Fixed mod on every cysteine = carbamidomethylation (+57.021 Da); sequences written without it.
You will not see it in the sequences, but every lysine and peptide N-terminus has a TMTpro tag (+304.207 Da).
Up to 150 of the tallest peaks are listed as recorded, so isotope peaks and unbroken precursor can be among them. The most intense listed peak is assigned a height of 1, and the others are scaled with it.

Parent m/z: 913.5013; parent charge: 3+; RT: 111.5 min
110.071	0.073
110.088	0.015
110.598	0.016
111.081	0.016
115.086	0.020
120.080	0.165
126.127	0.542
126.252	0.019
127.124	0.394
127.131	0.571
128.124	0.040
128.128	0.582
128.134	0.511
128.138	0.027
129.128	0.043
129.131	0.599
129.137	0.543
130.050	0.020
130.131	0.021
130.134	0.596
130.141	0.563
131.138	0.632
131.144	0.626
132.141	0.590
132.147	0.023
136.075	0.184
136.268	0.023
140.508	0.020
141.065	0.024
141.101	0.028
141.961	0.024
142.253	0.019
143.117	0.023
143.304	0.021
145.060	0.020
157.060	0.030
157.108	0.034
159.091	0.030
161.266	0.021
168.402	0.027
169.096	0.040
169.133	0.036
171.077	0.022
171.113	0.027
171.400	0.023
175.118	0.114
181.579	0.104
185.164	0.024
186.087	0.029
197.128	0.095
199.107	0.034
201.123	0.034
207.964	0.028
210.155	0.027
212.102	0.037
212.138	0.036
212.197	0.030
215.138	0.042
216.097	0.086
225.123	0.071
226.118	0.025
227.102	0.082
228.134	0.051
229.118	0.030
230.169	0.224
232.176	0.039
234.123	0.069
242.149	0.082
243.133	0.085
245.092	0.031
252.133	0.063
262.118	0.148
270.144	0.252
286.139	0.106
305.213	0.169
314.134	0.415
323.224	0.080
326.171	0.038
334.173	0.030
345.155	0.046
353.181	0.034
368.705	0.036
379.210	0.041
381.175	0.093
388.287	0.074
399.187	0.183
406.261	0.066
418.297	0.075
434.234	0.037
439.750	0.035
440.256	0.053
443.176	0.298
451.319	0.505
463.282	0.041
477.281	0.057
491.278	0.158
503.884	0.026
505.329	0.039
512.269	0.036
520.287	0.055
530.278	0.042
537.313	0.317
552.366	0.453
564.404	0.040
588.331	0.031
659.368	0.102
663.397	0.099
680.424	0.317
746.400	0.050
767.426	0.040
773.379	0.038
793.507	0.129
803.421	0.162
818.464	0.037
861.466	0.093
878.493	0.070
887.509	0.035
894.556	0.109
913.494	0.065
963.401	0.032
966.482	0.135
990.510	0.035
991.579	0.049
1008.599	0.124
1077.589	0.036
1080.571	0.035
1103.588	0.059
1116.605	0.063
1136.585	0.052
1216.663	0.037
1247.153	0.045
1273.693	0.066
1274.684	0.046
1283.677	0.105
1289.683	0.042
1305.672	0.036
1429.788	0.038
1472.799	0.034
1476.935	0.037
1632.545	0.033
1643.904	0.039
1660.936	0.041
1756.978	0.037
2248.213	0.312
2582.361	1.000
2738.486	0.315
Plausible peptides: {"GEPASGYLGLAQGLLEGAGRPPAPR": 0.90}
Chemical formula: C115[13C]7H197N33[15N]2O36 | Theoretical neutral mass: 2737.4836 Da | Error: -0.6 ppm | Intensity explained: 55% | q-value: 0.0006 | From protein: F-box/WD repeat-containing protein 8 (Fbxw8, Q8BIA4) | Position in protein: 46-70 | Protein's organism: Mus musculus | Measured neutral mass: 2737.482 Da | Order taken from the database: G1-E2, L8-G9, L10-E16, G17-R20, P22-P24
Ions assigned: y1 = 175.118 | y4 = 440.256 | y5 = 537.313 | y9 = 878.493 | y9²⁺ = 439.750 | y23 = 2248.213 | b2 = 491.278 | b3 = 588.331 | b4 = 659.368 | b5 = 746.400 | b6 = 803.421 | b7 = 966.482 | b9 = 1136.585 | y1-H2O = 157.108 | y5-NH3 = 520.287 | y9-NH3 = 861.466 | y10-NH3 = 990.510 | y11-NH3 = 1103.588 | y13-NH3 = 1273.693 | y15-NH3 = 1472.799 | a2 = 463.282 | parent³⁺ = 913.494 | parent = 2738.486 | GAG internal = 186.087 | ASG internal = 216.097 | GLA internal = 242.149 | GYL internal = 334.173 | imm(Y) = 136.075 | intact tag = 305.213 | tag reporter = 126.127 | tag reporter = 127.124 | tag reporter = 127.131 | tag reporter = 128.124 | tag reporter = 128.128 | tag reporter = 128.134 | tag reporter = 128.138 | tag reporter = 129.128 | tag reporter = 129.131 | tag reporter = 129.137 | tag reporter = 130.131 | tag reporter = 130.134 | tag reporter = 130.141 | tag reporter = 131.138 | tag reporter = 131.144 | tag reporter = 132.141 | tag reporter = 132.147

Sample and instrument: Species sampled: Mus musculus. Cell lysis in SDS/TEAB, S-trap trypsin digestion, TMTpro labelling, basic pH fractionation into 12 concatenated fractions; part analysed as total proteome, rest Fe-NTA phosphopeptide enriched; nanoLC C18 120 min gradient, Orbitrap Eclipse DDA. Recorded for this sample: material: chondrocytes; extract: total protein (unenriched); fraction: 11. Protease: trypsin.